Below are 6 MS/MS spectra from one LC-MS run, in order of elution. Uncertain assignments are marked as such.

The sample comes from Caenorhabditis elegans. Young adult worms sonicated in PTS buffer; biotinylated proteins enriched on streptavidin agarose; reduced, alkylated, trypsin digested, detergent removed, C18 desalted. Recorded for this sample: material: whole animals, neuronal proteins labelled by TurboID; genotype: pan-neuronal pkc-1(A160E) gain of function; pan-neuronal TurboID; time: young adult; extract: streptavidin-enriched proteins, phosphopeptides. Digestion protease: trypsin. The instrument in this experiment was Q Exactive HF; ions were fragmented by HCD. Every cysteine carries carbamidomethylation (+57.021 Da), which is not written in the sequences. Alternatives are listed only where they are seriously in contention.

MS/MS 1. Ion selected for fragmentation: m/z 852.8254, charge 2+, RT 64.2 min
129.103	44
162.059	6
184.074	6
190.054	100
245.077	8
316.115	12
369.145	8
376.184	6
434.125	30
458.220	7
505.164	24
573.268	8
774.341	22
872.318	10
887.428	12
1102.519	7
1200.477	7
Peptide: (ac)-M(ox)EDASQLSNS(ph)QNDK
Conf.: more likely than not, 75%
Next best: (ac)-M(ox)EDASQLS(ph)NSQNDK [less likely, 20%]
Taxon: Caenorhabditis elegans
Fragment annotation, assuming the first:
190.054	b1
129.103	y1-18
434.125	b3
505.164	b4
774.341	y7-98
887.428	y8-98
316.115	internal-EDA
872.318	y7
245.077	internal-ED
573.268	y5-98
1102.519	y10-98
376.184	y3
162.059	a1

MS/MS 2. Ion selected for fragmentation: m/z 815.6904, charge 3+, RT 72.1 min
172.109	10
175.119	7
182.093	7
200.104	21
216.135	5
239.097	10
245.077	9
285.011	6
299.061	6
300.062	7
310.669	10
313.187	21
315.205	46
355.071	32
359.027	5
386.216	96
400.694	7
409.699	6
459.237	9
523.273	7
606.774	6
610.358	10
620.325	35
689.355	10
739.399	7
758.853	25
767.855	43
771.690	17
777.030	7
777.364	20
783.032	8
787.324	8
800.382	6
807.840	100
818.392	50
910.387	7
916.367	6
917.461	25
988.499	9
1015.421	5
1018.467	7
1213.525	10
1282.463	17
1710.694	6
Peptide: QALSKVEDDEDEAVES(ph)PHPNR
Conf.: almost certain, 99%
Error: +0.0 ppm | Intensity explained: 58% | Taxon: Caenorhabditis elegans
Fragment annotation:
386.216	y3
818.392	y7-98
315.205	internal-SKV
620.325	y5
917.461	y8-98
313.187	b3
200.104	b2
172.109	a2
689.355	y6-98
310.669	y5^2+
610.358	b6-17
1213.525	b11-17
988.499	y9-98
459.237	y8-98^2+
245.077	internal-ED
783.032	parent-98^3+
787.324	y6
175.119	y1
739.399	b7-17
910.387	y16-98^2+
523.273	y4
182.093	b2-18
916.367	y7
606.774	b11-18^2+
409.699	y7-98^2+
1015.421	y8
216.135	internal-SK

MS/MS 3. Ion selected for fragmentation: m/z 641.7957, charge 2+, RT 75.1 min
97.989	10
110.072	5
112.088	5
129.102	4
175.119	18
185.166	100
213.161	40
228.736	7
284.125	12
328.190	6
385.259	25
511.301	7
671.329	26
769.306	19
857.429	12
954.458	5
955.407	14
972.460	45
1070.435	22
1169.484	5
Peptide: IVDSVCGS(ph)PIR
Conf.: almost certain, 99%
Error: -1.6 ppm | Intensity explained: 88% | Taxon: Caenorhabditis elegans
Fragment annotation:
185.166	a2
972.460	y9-98
213.161	b2
671.329	y6-98
385.259	y3
1070.435	y9
769.306	y6
175.119	y1
955.407	y8
857.429	y8-98
511.301	y5-98
328.190	b3
112.088	imm R-17

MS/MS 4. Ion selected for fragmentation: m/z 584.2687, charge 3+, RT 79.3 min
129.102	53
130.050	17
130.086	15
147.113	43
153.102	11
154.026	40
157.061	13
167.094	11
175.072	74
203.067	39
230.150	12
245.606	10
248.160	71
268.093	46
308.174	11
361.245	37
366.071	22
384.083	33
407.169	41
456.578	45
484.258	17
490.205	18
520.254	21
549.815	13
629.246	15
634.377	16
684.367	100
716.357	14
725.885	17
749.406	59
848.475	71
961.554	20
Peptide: DST(ph)PDGHIVDSSVITK
Conf.: almost certain, 98%
Error: +1.2 ppm | Intensity explained: 79% | Taxon: Caenorhabditis elegans
Fragment annotation:
684.367	y13^2+
175.072	a2
848.475	y8
248.160	y2
749.406	y7
129.102	y1-18
456.578	y13^3+
147.113	y1
407.169	internal-PDGH
203.067	b2
361.245	y3
384.083	b3
366.071	b3-18
520.254	internal-PDGHI
961.554	y9
725.885	y14-98^2+
634.377	y6
130.086	y1-17
549.815	y10^2+
230.150	y2-18
308.174	internal-GHI

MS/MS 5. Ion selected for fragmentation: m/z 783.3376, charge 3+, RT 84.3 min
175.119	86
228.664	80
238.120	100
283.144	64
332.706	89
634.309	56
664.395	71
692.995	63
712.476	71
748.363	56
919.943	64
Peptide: SSS(ph)PADDIIDTEEEDPHRVR
Conf.: about even, 55%
Next best: SS(ph)SPADDIIDTEEEDPHRVR [less likely, 20%]; S(ph)SSPADDIIDTEEEDPHRVR [less likely, 15%]
Taxon: Caenorhabditis elegans
Fragment annotation, assuming the first:
332.706	y5^2+
175.119	y1
664.395	y5
919.943	y15^2+
748.363	y12^2+
634.309	y10^2+

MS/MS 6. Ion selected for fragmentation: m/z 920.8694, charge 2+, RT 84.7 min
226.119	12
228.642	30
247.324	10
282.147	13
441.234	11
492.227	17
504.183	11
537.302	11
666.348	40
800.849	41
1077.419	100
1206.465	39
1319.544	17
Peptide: AAT(ph)PTLEPDEEDAMDR
Conf.: highly likely, 85%
Error: +0.5 ppm | Intensity explained: 85% | Taxon: Caenorhabditis elegans
Fragment annotation:
1077.419	y9
800.849	y14-98^2+
666.348	b7-98
1206.465	y10
492.227	y4
1319.544	y11
226.119	b3-98
537.302	b6-98
441.234	internal-PTLE
504.183	b5-18